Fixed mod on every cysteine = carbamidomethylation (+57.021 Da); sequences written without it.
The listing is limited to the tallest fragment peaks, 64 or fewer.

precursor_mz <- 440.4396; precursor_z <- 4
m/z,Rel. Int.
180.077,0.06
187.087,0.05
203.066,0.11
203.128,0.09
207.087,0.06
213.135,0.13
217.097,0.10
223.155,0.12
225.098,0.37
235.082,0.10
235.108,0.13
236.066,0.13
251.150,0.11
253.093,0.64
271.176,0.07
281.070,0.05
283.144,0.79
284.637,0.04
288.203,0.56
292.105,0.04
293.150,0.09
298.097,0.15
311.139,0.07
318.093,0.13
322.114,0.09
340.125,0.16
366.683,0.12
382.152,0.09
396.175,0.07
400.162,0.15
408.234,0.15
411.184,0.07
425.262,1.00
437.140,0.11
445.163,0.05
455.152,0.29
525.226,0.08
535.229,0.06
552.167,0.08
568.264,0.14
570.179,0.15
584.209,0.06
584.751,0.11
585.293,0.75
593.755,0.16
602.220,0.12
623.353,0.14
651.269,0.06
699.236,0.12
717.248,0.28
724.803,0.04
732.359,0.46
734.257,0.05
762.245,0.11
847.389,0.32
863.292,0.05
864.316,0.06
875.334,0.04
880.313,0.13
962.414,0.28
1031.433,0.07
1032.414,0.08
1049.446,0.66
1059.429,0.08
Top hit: FYFDHSDDFCHIR
Confidence: near certain
PTMs: only the fixed ones
Monoisotopic mass: 1757.7256 Da
Protein: Dynein heavy chain (LMXM_28_0610, E9AZM2)
Residues: 1433-1445
Residues the ladder does not order: F1-Y2, I12-R13
Fragment assignments:
203.066,int. SD
207.087,int. HS-H2O
213.135,y(3)++
223.155,int. HI-CO
225.098,int. HS
251.150,int. HI
253.093,int. DH
271.176,y(2)-NH3+
283.144,a(2)+
284.637,y(4)-NH3++
288.203,y(2)+
293.150,y(4)++
298.097,int. CH
311.139,b(2)+
318.093,int. SDD
322.114,int. DHS-H2O
340.125,int. DHS
366.683,y(5)++
396.175,y(9)+++
400.162,int. FDH
408.234,y(3)-NH3+
425.262,y(3)+
445.163,int. FCH
455.152,int. DHSD
525.226,y(8)++
568.264,y(4)-NH3+
584.751,y(9)-H2O++
585.293,y(4)+
593.755,y(9)++
651.269,y(10)++
724.803,y(11)++
732.359,y(5)+
847.389,y(6)+
962.414,y(7)+
1031.433,y(8)-H2O+
1032.414,y(8)-NH3+
1049.446,y(8)+

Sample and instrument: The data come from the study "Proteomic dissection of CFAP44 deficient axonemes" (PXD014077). The sample was prepared from Leishmania mexicana MHOM/GT/2001/U1103. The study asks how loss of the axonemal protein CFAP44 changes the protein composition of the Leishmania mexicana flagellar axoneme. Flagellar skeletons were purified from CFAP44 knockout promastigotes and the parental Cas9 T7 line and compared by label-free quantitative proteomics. Sample conditions: strain: MHOM/GT/2001/U1103 Cas9 T7; material: flagellar skeletons (axonemes) of promastigotes; genotype: parental (Cas9 T7); extract: detergent- and salt-insoluble flagellar skeleton fraction. The enzyme used for digestion was trypsin. Which instrument and fragmentation? Q Exactive and HCD.